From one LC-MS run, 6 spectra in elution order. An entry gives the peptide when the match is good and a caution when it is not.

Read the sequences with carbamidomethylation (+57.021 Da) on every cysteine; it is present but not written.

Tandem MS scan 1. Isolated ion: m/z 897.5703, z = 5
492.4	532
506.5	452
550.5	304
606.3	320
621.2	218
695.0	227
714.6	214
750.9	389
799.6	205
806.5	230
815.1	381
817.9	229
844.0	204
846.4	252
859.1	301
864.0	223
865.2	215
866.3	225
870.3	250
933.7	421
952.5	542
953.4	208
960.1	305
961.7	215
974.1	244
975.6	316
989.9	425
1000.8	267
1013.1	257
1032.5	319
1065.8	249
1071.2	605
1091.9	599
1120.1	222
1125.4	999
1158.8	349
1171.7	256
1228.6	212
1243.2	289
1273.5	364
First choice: RCECGPGGHVTCQEGAACGPHEECRLEDGVQACHATGCGR at M+1 - likely
Peaks accounted for:
550.5: y5
621.2: y6 +A
1273.5: y12
695.0: y13²⁺ +D
974.1: y17²⁺
1171.7: y20²⁺ +HEE
933.7: y25³⁺
1091.9: y29³⁺
1125.4: y30³⁺ +T
606.3: b4
506.5: b9²⁺
815.1: b14²⁺
799.6: b7-H2O
846.4: a8 or b23³⁺

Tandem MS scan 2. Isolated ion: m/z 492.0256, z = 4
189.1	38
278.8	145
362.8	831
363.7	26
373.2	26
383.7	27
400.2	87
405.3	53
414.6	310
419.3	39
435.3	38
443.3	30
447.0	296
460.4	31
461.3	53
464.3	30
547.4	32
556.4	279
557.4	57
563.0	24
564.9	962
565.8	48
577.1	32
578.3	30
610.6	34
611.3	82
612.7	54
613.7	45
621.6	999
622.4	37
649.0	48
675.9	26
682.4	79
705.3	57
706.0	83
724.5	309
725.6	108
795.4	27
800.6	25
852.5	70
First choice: AN[+0.9840]AGKPKDPTFIPAPIQAK - possible
Peaks accounted for:
556.4: y5
278.8: y5²⁺
724.5: y7 +PA
362.8: y7²⁺
419.3: y8²⁺ +I
443.3: b5
564.9: b11²⁺
621.6: b12²⁺ +I
414.6: b12³⁺
447.0: b13³⁺ +P
557.4: y5 isotope
725.6: y7 isotope

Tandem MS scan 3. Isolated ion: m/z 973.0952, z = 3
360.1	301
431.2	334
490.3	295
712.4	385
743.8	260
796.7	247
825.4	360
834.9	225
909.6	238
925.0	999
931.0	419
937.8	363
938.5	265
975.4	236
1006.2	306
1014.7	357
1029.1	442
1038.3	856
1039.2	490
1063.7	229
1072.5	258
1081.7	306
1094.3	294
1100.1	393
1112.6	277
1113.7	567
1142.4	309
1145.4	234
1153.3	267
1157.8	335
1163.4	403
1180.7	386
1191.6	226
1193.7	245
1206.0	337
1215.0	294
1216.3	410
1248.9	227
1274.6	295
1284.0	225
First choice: [+27.9949]-VPFDAATLHTSTAMAAQHGM[+15.9949]DDDGTGQK - unlikely / [+27.9949]-VPFDAATLHTSTAM[+15.9949]AAQHGMDDDGTGQK - unlikely
The doubt is over which residue is modified.
Peaks accounted for, assuming the first:
490.3: y5
1038.3: y20²⁺
1094.3: y21²⁺ +L
1145.4: y22²⁺ +T
1180.7: y23²⁺ +A
1216.3: y24²⁺ +A
1081.7: b10
712.4: b7-H2O
931.0: y27³⁺ or b18-H2O²⁺

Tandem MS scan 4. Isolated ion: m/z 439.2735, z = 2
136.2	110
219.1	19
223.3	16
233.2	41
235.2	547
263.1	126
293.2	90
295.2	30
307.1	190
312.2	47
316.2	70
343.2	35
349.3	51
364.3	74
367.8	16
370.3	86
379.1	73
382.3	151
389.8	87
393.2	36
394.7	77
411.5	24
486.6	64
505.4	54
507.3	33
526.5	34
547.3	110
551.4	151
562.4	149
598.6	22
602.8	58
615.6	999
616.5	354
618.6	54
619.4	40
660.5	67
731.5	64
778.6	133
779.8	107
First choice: VYELLLK - confident
PTMs: none; Molecular formula: C43H72N8O11; Bond coverage: 6 of 6; From protein: Inter-alpha-trypsin inhibitor heavy chain H4 (ITIH4, Q14624)
Peaks accounted for:
486.6: y4
615.6: y5 +E
778.6: y6 +Y
389.8: y6²⁺
263.1: b2 +VY
505.4: b4 +EL
618.6: b5 +L
731.5: b6 +L
598.6: y5-NH3
235.2: a2
364.3: a3
136.2: Imm-Y
616.5: y5 isotope

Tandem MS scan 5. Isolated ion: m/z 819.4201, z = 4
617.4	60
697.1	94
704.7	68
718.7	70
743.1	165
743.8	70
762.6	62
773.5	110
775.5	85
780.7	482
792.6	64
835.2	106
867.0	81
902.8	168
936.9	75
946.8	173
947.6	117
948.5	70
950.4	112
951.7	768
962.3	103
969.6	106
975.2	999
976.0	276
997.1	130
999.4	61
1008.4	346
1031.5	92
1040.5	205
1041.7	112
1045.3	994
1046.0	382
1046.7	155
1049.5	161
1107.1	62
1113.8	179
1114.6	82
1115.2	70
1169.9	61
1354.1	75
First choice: [+27.9949]-KPVAFSDYIHPVCLPDRETAASLLQAGYK - unlikely
Peaks accounted for:
792.6: y7
950.4: y9 +AS
867.0: y16²⁺
1045.3: y19²⁺ +PVC
697.1: y19³⁺
1113.8: y20²⁺ +H
1169.9: y21²⁺ +I
780.7: y21³⁺
975.2: y26³⁺
1040.5: y28³⁺ +PV
773.5: b7
1049.5: b9 +YI
718.7: b18³⁺
1031.5: b9-H2O
946.8: b25³⁺ or y17²⁺

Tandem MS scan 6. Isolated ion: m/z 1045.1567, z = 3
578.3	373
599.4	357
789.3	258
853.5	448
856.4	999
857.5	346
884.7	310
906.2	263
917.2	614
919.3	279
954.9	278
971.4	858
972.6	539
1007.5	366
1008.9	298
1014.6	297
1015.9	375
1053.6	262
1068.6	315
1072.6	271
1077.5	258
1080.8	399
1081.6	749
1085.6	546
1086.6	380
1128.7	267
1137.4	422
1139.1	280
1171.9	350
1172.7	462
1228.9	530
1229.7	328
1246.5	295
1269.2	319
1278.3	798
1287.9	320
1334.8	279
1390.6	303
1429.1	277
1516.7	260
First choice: LQETSNWLLSQQQADGSFQDPCPVLDR at M+1 - unlikely / LQETSNWLLSQQQ[+0.9840]ADGSFQDPCPVLDR - unlikely / LQETSNWLLSQ[+0.9840]QQADGSFQDPCPVLDR - unlikely / LQETSNWLLSQQ[+0.9840]QADGSFQDPCPVLDR - unlikely
Peaks accounted for, assuming the first:
599.4: y5
856.4: y7 +PC
971.4: y8 +D
1246.5: y10 +FQ
1390.6: y12 +GS
789.3: y14²⁺ +AD
917.2: y16²⁺ +QQ
1137.4: y20²⁺
1287.9: y22²⁺ +NW
1085.6: b9
1172.7: b10 +S
1139.1: b20²⁺
1128.7: y20-H2O²⁺
1068.6: b9-NH3
1072.6: b19-H2O²⁺ or y19-NH3²⁺
857.5: y7 isotope
972.6: y8 isotope
1086.6: b9 isotope

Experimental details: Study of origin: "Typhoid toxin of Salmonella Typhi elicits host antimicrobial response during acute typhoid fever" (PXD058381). Derived from Homo sapiens. Proteins were subjected to digestion with trypsin. These are CID spectra acquired on LTQ Orbitrap Elite. The fragment scans are low resolution (about ±0.5 m/z).